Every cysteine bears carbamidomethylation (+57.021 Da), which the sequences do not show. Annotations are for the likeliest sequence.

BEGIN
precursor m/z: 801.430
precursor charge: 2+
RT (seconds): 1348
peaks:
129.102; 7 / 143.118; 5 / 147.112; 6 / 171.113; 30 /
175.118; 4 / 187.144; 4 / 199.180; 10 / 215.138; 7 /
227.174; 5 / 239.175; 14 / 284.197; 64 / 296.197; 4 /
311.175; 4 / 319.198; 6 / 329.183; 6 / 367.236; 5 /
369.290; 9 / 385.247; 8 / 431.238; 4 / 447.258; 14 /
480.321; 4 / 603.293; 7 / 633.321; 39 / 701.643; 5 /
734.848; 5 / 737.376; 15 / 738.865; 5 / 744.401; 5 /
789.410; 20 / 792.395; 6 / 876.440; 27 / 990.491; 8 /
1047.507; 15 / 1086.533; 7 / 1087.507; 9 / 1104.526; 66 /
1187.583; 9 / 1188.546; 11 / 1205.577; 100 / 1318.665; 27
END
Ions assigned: y1-H2O (129.102), a2 (143.118), y1 (147.112), b2 (171.113), internal IT-CO (187.144), internal II-CO (199.180), internal IT (215.138), internal II (227.174), b3 (284.197), y3 (319.198), internal ITGG (329.183), internal IITG (385.247), y4 (447.258), b5-H2O (480.321), y13^2 (603.293), y6 (633.321), y8 (789.410), y9 (876.440), y10 (990.491), y11 (1047.507), y12-H2O (1086.533), y12-NH3 (1087.507), y12 (1104.526), y13-NH3 (1188.546), y13 (1205.577), y14 (1318.665)
Peptide matches:
- VAIITGGNSGVGEQTAK [99%]
Monoisotopic mass: 1600.8420 Da | Backbone bonds with an ion: 12 of 16 | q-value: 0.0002 | Protein match: Oxidoreductase, short chain dehydrogenase/reductase family protein (ANACAC_00898, B0MBV8) | Observed mass: 1600.845 Da | Residues whose order the peaks leave open: V1-A2, G10-V11, G12-E13, T15-A16

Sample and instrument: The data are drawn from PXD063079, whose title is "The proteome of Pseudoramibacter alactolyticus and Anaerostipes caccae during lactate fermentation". Species listed for the study: Anaerostipes caccae and Pseudoramibacter alactolyticus. The sample: material: cells; time: mid-exponential phase. The proteins underwent trypsin digestion. Mass spectrometer: Q Exactive. Fragmentation method: HCD.